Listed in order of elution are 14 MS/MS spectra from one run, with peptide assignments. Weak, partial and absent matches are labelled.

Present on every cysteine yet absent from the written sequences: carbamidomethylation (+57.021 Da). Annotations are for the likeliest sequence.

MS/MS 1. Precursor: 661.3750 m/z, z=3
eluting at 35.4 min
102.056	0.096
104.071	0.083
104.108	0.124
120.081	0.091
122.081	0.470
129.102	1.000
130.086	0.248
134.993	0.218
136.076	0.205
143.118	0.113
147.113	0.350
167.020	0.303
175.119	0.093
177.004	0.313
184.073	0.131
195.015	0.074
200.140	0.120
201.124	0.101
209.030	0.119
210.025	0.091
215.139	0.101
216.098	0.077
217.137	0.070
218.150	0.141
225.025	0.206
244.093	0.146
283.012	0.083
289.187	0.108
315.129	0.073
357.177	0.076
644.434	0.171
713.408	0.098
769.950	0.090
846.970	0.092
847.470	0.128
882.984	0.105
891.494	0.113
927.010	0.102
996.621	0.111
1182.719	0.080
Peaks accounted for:
m/z 147.113: y1 +K
m/z 218.150: y2 +A
m/z 289.187: y3 +A
m/z 996.621: y9
m/z 1182.719: y11 +SV
m/z 713.408: y13(2+) +NE
m/z 769.950: y14(2+) +L
m/z 891.494: y16(2+) +NE
m/z 927.010: y17(2+) +A
m/z 200.140: b2 +KA
m/z 846.970: b15(2+)
m/z 129.102: y1-H2O
m/z 130.086: y1-NH3
m/z 201.124: y2-NH3
m/z 882.984: y16-NH3(2+)
m/z 315.129: int(ANE)
m/z 357.177: int(NEL)
m/z 102.056: imm(E)
m/z 847.470: b15(2+) M+1
ID: KANELNESVIVRPIEAAK selected as M+1 (firm)
Bonds covered: 9 of 17

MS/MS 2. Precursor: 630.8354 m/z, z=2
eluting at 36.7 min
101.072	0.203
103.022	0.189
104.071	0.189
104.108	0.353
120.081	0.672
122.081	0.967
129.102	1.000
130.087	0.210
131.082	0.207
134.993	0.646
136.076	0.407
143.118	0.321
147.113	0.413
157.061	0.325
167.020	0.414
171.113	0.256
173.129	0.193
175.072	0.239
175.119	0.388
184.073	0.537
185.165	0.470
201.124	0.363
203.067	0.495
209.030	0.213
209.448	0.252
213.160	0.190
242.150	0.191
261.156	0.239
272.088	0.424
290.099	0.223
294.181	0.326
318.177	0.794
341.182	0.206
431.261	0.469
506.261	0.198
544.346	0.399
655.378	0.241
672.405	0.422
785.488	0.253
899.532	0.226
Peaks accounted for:
m/z 147.113: y1 +K
m/z 261.156: y3 +GG
m/z 318.177: y4 +G
m/z 431.261: y5 +L
m/z 544.346: y6 +L
m/z 672.405: y7 +Q
m/z 785.488: y8 +L
m/z 899.532: y9 +N
m/z 203.067: b2 +SD
m/z 290.099: b3 +S
m/z 129.102: y1-H2O
m/z 130.087: y1-NH3
m/z 655.378: y7-NH3
m/z 272.088: b3-H2O
m/z 175.072: a2
m/z 101.072: imm(Q)
ID: SDSANLQLLGGGK selected as M+1 (firm)
Bonds covered: 10 of 12

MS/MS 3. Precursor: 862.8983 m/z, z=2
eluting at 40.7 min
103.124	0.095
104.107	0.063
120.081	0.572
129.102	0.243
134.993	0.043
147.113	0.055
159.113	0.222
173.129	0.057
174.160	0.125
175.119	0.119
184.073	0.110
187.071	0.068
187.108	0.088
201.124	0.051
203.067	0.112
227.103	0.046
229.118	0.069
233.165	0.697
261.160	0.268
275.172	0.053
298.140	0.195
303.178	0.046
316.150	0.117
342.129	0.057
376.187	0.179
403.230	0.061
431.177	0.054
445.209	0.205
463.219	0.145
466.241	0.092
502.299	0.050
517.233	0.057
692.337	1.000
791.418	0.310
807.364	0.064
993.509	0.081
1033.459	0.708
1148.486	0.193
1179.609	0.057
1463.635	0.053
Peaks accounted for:
m/z 175.119: y1 +R
m/z 303.178: y2 +Q
m/z 466.241: y3 +Y
m/z 692.337: y5 +PE
m/z 807.364: y6 +D
m/z 1033.459: y8 +PE
m/z 517.233: y8(2+)
m/z 1148.486: y9 +D
m/z 1463.635: y12 +DSI
m/z 261.160: b2 +FI
m/z 376.187: b3 +D
m/z 463.219: b4 +S
m/z 445.209: b4-H2O
m/z 233.165: a2
m/z 173.129: int(SI-CO)
m/z 201.124: int(SI)
m/z 203.067: int(DS)
m/z 227.103: int(PE)
m/z 229.118: int(ID)
m/z 298.140: int(IDS-H2O)
m/z 316.150: int(IDS)
m/z 342.129: int(DPE)
m/z 431.177: int(DSID)
m/z 120.081: imm(F)
ID: FIDSIDPEDPEYQR selected as M+1 (firm)
Bonds covered: 10 of 13

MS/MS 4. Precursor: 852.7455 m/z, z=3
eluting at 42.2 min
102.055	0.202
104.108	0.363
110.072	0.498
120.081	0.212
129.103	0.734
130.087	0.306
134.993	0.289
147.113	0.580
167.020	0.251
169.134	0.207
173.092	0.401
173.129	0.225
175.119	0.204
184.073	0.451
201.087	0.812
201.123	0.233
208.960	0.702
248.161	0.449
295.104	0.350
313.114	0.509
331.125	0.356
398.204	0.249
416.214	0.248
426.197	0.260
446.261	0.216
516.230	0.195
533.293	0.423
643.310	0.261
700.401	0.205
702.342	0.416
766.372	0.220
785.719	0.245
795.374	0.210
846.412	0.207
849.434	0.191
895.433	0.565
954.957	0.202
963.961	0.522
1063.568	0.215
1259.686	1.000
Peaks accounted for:
m/z 147.113: y1 +K
m/z 248.161: y2 +T
m/z 446.261: y4 +PT
m/z 533.293: y5 +S
m/z 702.342: y13(2+)
m/z 795.374: y15(2+) +AD
m/z 895.433: y17(2+) +SL
m/z 963.961: y18(2+) +H
m/z 785.719: y22(3+)
m/z 201.087: b2 +AE
m/z 516.230: b5 +IDS
m/z 766.372: b7 +LH
m/z 129.103: y1-H2O
m/z 130.087: y1-NH3
m/z 954.957: y18-H2O(2+)
m/z 173.092: a2
m/z 846.412: p-H2O(3+)
m/z 173.129: int(SL-CO)
m/z 201.123: int(SL)
m/z 102.055: imm(E)
m/z 110.072: imm(H)
ID: AEIDSLHSLADGLNEADRDSPTTK selected as M+1 (good)
Bonds covered: 10 of 23

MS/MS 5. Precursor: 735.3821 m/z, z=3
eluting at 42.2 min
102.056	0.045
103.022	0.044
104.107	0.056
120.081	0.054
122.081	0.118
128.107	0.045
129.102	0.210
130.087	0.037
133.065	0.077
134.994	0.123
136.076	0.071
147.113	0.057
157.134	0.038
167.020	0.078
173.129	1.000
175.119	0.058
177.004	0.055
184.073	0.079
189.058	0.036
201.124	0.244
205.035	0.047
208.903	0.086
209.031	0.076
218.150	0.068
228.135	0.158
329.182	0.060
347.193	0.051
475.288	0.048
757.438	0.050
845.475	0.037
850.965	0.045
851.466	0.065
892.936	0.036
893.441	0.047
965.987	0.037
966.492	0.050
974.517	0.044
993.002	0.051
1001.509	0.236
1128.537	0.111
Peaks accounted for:
m/z 147.113: y1 +K
m/z 218.150: y2 +A
m/z 347.193: y3 +E
m/z 475.288: y4 +K
m/z 845.475: y7 +EQL
m/z 974.517: y8 +E
m/z 850.965: y14(2+)
m/z 965.987: y16(2+) +DD
m/z 1001.509: y17(2+) +A
m/z 201.124: b2 +SI
m/z 993.002: b17(2+)
m/z 129.102: y1-H2O
m/z 130.087: y1-NH3
m/z 329.182: y3-H2O
m/z 173.129: a2
m/z 228.135: int(IN)
m/z 102.056: imm(E)
m/z 851.466: y14(2+) M+1
m/z 966.492: y16(2+) M+1
ID: SIADDERINTLEEQLKEAK selected as M+2 (good); alternatively SIADEERVNTLEEQLKEAK selected as M+2 (speculative)
Bonds covered: 9 of 18

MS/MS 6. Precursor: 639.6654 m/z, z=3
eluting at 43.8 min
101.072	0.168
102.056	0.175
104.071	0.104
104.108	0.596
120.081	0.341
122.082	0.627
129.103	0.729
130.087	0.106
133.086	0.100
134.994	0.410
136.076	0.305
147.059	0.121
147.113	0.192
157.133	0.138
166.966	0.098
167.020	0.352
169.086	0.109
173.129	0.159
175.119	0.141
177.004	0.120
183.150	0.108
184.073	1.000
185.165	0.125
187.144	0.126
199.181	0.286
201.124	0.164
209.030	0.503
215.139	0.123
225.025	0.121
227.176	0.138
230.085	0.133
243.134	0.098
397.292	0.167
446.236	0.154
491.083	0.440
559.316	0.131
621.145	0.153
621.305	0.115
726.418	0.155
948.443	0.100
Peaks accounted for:
m/z 147.113: y1 +K
m/z 446.236: y4 +NGQ
m/z 559.316: y5 +L
m/z 948.443: y8 +EEM
m/z 726.418: b7
m/z 129.103: y1-H2O
m/z 130.087: y1-NH3
m/z 101.072: imm(Q)
m/z 102.056: imm(E)
ID: TGKPITQLEEEMLNGQK selected as M+1 (good)
Bonds covered: 5 of 16

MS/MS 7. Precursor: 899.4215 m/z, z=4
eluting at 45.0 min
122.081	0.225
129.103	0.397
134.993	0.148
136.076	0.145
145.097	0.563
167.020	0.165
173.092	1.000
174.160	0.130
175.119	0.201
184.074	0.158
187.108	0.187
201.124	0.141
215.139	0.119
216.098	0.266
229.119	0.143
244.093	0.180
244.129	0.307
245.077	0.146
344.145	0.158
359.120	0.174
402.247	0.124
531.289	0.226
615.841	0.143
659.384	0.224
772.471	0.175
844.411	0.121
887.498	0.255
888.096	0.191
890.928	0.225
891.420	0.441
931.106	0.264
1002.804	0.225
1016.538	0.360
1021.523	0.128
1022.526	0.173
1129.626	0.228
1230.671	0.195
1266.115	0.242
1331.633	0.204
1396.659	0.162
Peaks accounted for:
m/z 175.119: y1 +R
m/z 402.247: y3 +QV
m/z 531.289: y4 +E
m/z 659.384: y5 +K
m/z 772.471: y6 +I
m/z 887.498: y7 +D
m/z 1016.538: y8 +E
m/z 1129.626: y9 +L
m/z 1230.671: y10 +T
m/z 615.841: y10(2+)
m/z 1266.115: y23(2+)
m/z 844.411: y23(3+)
m/z 1331.633: y24(2+) +M
m/z 888.096: y24(3+)
m/z 931.106: y25(3+) +E
m/z 173.092: b2 +TA
m/z 244.129: b3 +A
m/z 145.097: a2
m/z 201.124: int(VE-CO)
m/z 215.139: int(TL)
m/z 216.098: int(TN)
m/z 229.119: int(VE)
m/z 244.093: int(NE)
m/z 245.077: int(ED)
m/z 344.145: int(EDV)
m/z 359.120: int(NED)
ID: TAATNEDVEMGDDEAARADADTLTLEDIKEQVR selected as M+2 (good); alternatively TAATN[+0.9840]EDVEMGDDEAARADADTLTLEDIKEQVR selected as M+1 (speculative)
Bonds covered: 14 of 32

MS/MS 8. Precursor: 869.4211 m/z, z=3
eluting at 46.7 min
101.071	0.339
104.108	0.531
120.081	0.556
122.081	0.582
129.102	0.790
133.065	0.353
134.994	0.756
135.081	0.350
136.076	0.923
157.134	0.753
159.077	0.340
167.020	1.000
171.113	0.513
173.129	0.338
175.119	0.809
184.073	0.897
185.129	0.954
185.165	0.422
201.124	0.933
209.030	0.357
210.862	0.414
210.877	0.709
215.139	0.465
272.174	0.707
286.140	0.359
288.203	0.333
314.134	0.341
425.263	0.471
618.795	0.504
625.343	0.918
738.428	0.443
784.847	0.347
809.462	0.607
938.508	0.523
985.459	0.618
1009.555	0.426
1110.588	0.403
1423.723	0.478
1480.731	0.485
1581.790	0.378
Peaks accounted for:
m/z 175.119: y1 +R
m/z 288.203: y2 +I
m/z 425.263: y3 +H
m/z 625.343: y5 +AE
m/z 738.428: y6 +I
m/z 809.462: y7 +A
m/z 938.508: y8 +E
m/z 1009.555: y9 +A
m/z 1110.588: y10 +T
m/z 1423.723: y13 +PTD
m/z 1480.731: y14 +G
m/z 1581.790: y15 +T
m/z 185.129: b2 +LA
m/z 157.134: a2
m/z 314.134: int(PTD)
m/z 136.076: imm(Y)
ID: LASSSAAASDYTGPTDTAEAIAEHIR selected as M+1 (firm)
Bonds covered: 13 of 25

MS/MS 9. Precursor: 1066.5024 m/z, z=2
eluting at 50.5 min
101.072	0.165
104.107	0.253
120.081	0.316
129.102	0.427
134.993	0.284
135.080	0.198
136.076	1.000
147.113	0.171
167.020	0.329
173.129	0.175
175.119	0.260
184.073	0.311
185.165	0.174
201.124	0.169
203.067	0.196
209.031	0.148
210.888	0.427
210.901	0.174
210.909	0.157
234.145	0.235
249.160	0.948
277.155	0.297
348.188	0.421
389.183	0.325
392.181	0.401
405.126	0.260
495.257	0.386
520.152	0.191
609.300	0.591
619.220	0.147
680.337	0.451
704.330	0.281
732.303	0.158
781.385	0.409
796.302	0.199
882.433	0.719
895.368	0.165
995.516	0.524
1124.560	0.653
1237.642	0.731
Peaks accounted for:
m/z 147.113: y1 +K
m/z 234.145: y2 +S
m/z 348.188: y3 +N
m/z 495.257: y4 +F
m/z 609.300: y5 +N
m/z 680.337: y6 +A
m/z 781.385: y7 +T
m/z 882.433: y8 +T
m/z 995.516: y9 +L
m/z 1124.560: y10 +E
m/z 1237.642: y11 +I
m/z 277.155: b2 +LY
m/z 392.181: b3 +D
m/z 796.302: b7
m/z 895.368: b8 +V
m/z 129.102: y1-H2O
m/z 249.160: a2
m/z 203.067: int(DS)
m/z 405.126: int(DSSD)
m/z 120.081: imm(F)
m/z 136.076: imm(Y)
ID: LYDSSDDVIELTTANFNSK (firm)
Bonds covered: 14 of 18 | Cleavage: one end was not made by the enzyme

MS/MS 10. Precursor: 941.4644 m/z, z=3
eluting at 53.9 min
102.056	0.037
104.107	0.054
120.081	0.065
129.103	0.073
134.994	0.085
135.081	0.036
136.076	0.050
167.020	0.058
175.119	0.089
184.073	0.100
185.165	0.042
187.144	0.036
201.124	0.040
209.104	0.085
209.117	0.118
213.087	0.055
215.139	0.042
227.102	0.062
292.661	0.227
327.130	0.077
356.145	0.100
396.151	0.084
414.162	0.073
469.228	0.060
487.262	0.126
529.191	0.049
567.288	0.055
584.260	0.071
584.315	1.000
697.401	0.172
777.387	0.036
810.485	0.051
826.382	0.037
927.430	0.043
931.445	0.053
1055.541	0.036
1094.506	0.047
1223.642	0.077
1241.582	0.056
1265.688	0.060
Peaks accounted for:
m/z 175.119: y1 +R
m/z 487.262: y4 +PSQ
m/z 584.315: y5 +P
m/z 292.661: y5(2+)
m/z 697.401: y6 +L
m/z 810.485: y7 +L
m/z 1223.642: y11
m/z 215.139: b2 +LT
m/z 927.430: b8
m/z 1241.582: b11 +LNS
m/z 567.288: y5-NH3
m/z 187.144: a2
m/z 201.124: int(SL)
m/z 213.087: int(DP)
m/z 227.102: int(PE)
m/z 327.130: int(PDN)
m/z 356.145: int(PEE)
m/z 414.162: int(PDNS)
m/z 469.228: int(PEEI)
m/z 584.260: int(PEEID)
m/z 102.056: imm(E)
ID: LTPEEIDELNSELDPDNSLLPPSQR selected as M+1 (good)
Bonds covered: 9 of 24

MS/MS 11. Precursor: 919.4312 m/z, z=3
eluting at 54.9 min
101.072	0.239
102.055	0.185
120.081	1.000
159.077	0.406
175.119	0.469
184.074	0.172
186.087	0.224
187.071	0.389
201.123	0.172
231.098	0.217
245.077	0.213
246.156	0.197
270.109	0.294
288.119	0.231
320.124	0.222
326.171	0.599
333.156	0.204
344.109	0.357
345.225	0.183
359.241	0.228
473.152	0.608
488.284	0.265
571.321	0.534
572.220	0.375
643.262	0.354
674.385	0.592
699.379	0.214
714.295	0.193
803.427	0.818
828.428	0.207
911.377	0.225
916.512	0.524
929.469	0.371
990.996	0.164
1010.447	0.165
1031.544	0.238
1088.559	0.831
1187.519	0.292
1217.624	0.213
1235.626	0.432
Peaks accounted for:
m/z 175.119: y1 +R
m/z 246.156: y2 +A
m/z 359.241: y3 +I
m/z 488.284: y4 +E
m/z 674.385: y6 +SV
m/z 803.427: y7 +E
m/z 916.512: y8 +I
m/z 1031.544: y9 +D
m/z 1088.559: y10 +G
m/z 1235.626: y11 +F
m/z 990.996: y17(2+)
m/z 187.071: b2 +DA
m/z 288.119: b3 +T
m/z 1187.519: b10
m/z 1217.624: y11-H2O
m/z 270.109: b3-H2O
m/z 911.377: b16-NH3(2+)
m/z 159.077: a2
m/z 186.087: int(GQ)
m/z 231.098: int(TE)
m/z 245.077: int(ED)
m/z 320.124: int(FGD)
m/z 333.156: int(QFG)
m/z 101.072: imm(Q)
m/z 102.055: imm(E)
m/z 120.081: imm(F)
ID: DATEDEIREQFGQFGDIESVEIAR selected as M+2 (fair); alternatively DATEDEIREQFGQ[+0.9840]FGDIESVEIAR selected as M+1 (speculative)

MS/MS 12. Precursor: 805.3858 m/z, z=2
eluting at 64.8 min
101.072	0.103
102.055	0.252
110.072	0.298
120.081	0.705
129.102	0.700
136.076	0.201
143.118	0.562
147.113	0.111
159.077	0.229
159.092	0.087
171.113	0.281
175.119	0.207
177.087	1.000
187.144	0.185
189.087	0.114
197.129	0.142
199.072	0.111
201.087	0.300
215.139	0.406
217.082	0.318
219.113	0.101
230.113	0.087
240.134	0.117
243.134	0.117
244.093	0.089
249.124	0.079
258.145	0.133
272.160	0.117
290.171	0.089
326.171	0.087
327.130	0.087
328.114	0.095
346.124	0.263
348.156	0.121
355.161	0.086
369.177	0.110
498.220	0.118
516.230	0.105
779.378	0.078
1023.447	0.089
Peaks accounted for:
m/z 177.087: y2 +TG
m/z 290.171: y3 +L
m/z 171.113: b2 +GI
m/z 258.145: b3 +S
m/z 516.230: b5 +EE
m/z 159.077: y2-H2O
m/z 272.160: y3-H2O
m/z 240.134: b3-H2O
m/z 369.177: b4-H2O
m/z 498.220: b5-H2O
m/z 143.118: a2
m/z 187.144: int(LT-CO)
m/z 189.087: int(SE-CO)
m/z 197.129: int(LT-H2O)
m/z 199.072: int(SE-H2O)
m/z 201.087: int(AE)
m/z 215.139: int(LT)
m/z 217.082: int(SE)
m/z 219.113: int(FA)
m/z 230.113: int(QT)
m/z 243.134: int(EL)
m/z 244.093: int(DQ)
m/z 249.124: int(TF)
m/z 328.114: int(SEE-H2O)
m/z 346.124: int(SEE)
m/z 348.156: int(FAE)
m/z 101.072: imm(Q)
m/z 102.055: imm(E)
m/z 120.081: imm(F)
ID: GISEELDQTFAELTG (good)
Bonds covered: 5 of 14 | Cleavage: one end was not made by the enzyme

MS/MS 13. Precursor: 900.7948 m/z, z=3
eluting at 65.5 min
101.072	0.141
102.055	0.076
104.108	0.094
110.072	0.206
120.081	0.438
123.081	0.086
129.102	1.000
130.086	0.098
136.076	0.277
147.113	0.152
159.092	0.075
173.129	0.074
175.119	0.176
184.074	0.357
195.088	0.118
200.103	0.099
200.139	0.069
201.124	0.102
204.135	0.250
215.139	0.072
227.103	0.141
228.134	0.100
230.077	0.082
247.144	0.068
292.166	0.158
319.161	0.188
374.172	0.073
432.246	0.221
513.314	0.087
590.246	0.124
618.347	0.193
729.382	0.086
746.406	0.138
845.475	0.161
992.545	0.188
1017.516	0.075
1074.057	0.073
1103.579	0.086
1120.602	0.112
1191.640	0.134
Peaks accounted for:
m/z 147.113: y1 +K
m/z 204.135: y2 +G
m/z 319.161: y3 +D
m/z 432.246: y4 +L
m/z 618.347: y6 +SV
m/z 746.406: y7 +Q
m/z 845.475: y8 +V
m/z 992.545: y9 +F
m/z 1120.602: y10 +Q
m/z 1191.640: y11 +A
m/z 292.166: b2 +YK
m/z 129.102: y1-H2O
m/z 130.086: y1-NH3
m/z 729.382: y7-NH3
m/z 1103.579: y10-NH3
m/z 200.103: int(AQ)
m/z 200.139: int(NL-CO)
m/z 215.139: int(IT)
m/z 227.103: int(PE)
m/z 228.134: int(NL)
m/z 230.077: int(DN)
m/z 247.144: int(FV)
m/z 374.172: int(PEF)
m/z 590.246: int(PEFTD)
m/z 101.072: imm(Q)
m/z 102.055: imm(E)
m/z 120.081: imm(F)
m/z 136.076: imm(Y)
ID: YKPEFTDITADNLAQFVQSVLDGK selected as M+1 (good)
Bonds covered: 11 of 23

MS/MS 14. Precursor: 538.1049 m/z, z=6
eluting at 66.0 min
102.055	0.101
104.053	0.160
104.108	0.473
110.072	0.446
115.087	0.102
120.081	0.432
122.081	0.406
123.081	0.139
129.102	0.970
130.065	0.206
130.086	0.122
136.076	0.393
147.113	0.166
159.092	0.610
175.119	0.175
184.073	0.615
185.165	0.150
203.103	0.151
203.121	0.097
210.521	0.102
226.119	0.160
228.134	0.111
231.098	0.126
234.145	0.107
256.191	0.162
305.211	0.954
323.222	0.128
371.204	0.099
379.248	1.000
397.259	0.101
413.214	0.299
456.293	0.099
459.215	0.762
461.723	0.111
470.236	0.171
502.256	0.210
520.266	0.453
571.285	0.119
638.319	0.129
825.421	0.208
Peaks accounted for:
m/z 147.113: y1 +K
m/z 234.145: y2 +S
m/z 371.204: y3 +H
m/z 825.421: y7
m/z 413.214: y7(2+)
m/z 470.236: y8(2+) +N
m/z 231.098: b2 +TE
m/z 129.102: y1-H2O
m/z 130.086: y1-NH3
m/z 461.723: y8-NH3(2+)
m/z 203.103: a2
m/z 638.319: int(PDEAPK)
m/z 102.055: imm(E)
m/z 104.053: imm(M)
m/z 110.072: imm(H)
m/z 120.081: imm(F)
m/z 159.092: imm(W)
ID: TEKEEKPDEAPKPQFWMVINPNKDHSK selected as M+1 (tentative)

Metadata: The sample analysed here came from Macrostomum lignano. Footprint, tail tissue or PNA pull-down proteins reduced (DTT), alkylated (iodoacetamide), digested with trypsin, chymotrypsin, V8, LysC or LysN, ZipTip C18 cleanup; nano-HPLC C18 column coupled to Q Exactive. Protein cleavage by trypsin. Instrument and fragmentation method: Q Exactive, HCD.